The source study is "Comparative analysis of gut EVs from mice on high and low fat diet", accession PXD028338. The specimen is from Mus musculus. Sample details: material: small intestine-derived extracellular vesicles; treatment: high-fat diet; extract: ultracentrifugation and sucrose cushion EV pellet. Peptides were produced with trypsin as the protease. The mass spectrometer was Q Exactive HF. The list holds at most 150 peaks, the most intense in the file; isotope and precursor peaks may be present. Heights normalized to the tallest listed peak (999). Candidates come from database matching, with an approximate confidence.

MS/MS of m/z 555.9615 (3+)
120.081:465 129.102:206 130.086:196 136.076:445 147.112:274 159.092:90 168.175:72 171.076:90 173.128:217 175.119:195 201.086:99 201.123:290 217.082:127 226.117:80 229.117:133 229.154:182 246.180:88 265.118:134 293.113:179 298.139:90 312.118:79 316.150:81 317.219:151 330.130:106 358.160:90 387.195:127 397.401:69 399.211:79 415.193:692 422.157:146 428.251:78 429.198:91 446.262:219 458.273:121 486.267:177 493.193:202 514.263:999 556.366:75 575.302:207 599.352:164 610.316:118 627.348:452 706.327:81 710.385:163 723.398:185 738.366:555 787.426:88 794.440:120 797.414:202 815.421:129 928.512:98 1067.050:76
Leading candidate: [+27.9949]-RTEVLTSLYEEAVK
Conf.: 0.65
Alternative assignments: RT[+27.9949]EVLTSLYEEAVK - 0.15
Same sequence; the site is what is uncertain.
Neutral mass: 1664.863 Da
Matched peaks, assuming the first: 129.102 -> y1-H2O, 130.086 -> y1-NH3, 136.076 -> immonium Y, 147.112 -> y1, 173.128 -> internal SL-CO, 201.086 -> internal EA, 201.123 -> internal SL, 229.117 -> internal EV, 229.154 -> y2-NH3, 246.180 -> y2, 265.118 -> internal YE-CO, 293.113 -> internal YE, 312.118 -> internal EEA-H2O, 317.219 -> y3, 330.130 -> internal EEA, 387.195 -> a3, 399.211 -> b7-H2O 2+, 415.193 -> b3, 422.157 -> internal YEE, 428.251 -> y4-H2O, 429.198 -> internal EEAV, 446.262 -> y4, 486.267 -> a4, 493.193 -> internal YEEA, 514.263 -> b4, 575.302 -> y5, 599.352 -> a5, 610.316 -> b5-NH3, 627.348 -> b5, 710.385 -> b6-H2O, 738.366 -> y6, 787.426 -> a7, 797.414 -> b7-H2O, 815.421 -> b7, 928.512 -> b8